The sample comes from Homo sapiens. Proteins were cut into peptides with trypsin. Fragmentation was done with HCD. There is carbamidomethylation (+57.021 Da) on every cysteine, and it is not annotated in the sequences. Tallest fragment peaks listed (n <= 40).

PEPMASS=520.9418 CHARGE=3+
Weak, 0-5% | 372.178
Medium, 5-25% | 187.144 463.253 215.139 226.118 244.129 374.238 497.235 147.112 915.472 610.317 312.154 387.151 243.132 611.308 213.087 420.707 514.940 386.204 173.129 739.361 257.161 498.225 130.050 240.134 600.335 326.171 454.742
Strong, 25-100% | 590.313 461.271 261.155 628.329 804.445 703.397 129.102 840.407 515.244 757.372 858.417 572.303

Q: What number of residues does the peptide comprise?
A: Length: 13 residues.

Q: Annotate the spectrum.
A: 129.102 (y1-H2O), 147.112 (y1), 187.144 (internal TL-CO), 215.139 (internal TL), 240.134 (b2-NH3), 243.132 (internal EL), 244.129 (y2-NH3), 257.161 (b2), 261.155 (y2), 372.178 (internal EEL), 374.238 (y3), 386.204 (b3), 387.151 (internal QEE), 420.707 (b7-H2O++), 461.271 (y4), 497.235 (b4-H2O), 514.940 (precursor-H2O+++), 515.244 (b4), 572.303 (y5-H2O), 590.313 (y5), 600.335 (a5), 610.317 (b5-H2O), 611.308 (b5-NH3), 628.329 (b5), 703.397 (y6), 739.361 (b6-H2O), 757.372 (b6), 804.445 (y7), 840.407 (b7-H2O), 858.417 (b7), 915.472 (y8-H2O)

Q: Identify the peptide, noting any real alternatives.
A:
#1 KQEELETLQ(+0.98)SINK: 0.99

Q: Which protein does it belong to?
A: Calcium-binding and coiled-coil domain-containing protein 2 (CALCOCO2, Q13137), residues 180 to 192.

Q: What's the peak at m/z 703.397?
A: m/z 703.397 is identified as y6, representing the last 6 residues (LQSINK), charge 1+.

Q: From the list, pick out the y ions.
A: y1, y2, y3, y4, y5, y6 and y7.

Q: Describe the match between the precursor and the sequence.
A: Error -0.4 ppm vs. calculated m/z 520.9420.